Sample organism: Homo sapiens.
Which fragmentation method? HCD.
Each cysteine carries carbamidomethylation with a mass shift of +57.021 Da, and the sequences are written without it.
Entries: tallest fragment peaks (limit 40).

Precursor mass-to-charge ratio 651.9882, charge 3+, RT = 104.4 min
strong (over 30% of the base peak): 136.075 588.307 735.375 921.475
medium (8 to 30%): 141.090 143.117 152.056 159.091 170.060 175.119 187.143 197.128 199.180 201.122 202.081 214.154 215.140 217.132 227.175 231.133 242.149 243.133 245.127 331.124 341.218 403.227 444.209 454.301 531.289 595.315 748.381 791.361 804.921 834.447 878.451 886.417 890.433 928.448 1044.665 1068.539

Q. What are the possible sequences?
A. SNELLEEAFSVFGQVER - 99%

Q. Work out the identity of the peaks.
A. 175.119: y1; 199.180: internal LL-CO; 202.081: b2; 215.140: internal EL-CO; 227.175: internal LL; 243.133: internal EL; 331.124: b3; 403.227: y3; 444.209: b4; 531.289: y4; 588.307: y5; 735.375: y6; 834.447: y7; 886.417: b8; 921.475: y8; 1068.539: y9

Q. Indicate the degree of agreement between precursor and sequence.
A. Computed m/z 651.9899, giving -2.7 ppm error.

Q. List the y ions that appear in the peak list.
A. y1, y3, y4, y5, y6, y7, y8 and y9.